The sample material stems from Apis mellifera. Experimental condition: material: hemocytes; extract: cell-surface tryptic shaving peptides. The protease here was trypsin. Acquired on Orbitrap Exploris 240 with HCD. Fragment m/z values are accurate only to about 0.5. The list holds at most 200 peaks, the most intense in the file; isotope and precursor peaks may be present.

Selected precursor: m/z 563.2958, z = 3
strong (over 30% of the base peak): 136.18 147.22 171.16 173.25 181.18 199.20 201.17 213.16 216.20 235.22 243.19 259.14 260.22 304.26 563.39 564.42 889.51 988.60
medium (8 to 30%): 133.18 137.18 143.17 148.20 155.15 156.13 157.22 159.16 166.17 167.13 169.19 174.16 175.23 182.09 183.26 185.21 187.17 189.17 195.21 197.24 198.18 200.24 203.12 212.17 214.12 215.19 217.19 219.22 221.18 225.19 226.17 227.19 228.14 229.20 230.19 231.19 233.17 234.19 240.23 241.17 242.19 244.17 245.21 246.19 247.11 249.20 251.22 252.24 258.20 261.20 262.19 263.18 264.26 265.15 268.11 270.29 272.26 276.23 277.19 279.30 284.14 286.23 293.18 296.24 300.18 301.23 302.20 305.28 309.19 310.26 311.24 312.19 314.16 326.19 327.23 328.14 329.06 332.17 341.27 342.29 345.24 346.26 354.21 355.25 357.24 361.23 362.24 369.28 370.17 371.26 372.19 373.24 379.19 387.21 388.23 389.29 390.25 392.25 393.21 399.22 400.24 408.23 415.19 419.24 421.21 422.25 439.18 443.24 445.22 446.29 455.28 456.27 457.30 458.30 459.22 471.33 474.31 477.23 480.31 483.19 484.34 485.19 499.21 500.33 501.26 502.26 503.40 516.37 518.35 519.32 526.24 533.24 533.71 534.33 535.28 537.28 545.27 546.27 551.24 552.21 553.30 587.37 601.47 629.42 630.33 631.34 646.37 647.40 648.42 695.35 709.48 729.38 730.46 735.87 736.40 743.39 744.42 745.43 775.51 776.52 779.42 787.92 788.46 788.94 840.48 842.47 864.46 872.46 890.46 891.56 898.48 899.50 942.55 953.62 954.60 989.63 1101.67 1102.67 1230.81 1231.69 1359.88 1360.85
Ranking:
1. ISQEELVNKEEELK: 99%
Mods: none
Chemical formula: C72H122N18O28
Calculated mass: 1686.8676 Da
Mass error: -1.2 ppm
Taxon: Apis mellifera
Precursor neutral mass: 1686.866 Da
Order not shown by the fragments: Q3-E5
Peak assignments: 147.22 = y1+, 260.22 = y2+, 389.29 = y3+, 518.35 = y4+, 647.40 = y5+, 775.51 = y6+, 889.51 = y7+, 988.60 = y8+, 1101.67 = y9+, 744.42 = y12++, 787.92 = y13++, 201.17 = b2+, 587.37 = b5+, 400.24 = b7++, 457.30 = b8++, 371.26 = y3-H2O+, 500.33 = y4-H2O+, 173.25 = a2+, 301.23 = a3+, 776.52 = y6+ iso1, 890.46 = y7+ iso1, 989.63 = y8+ iso1, 1102.67 = y9+ iso1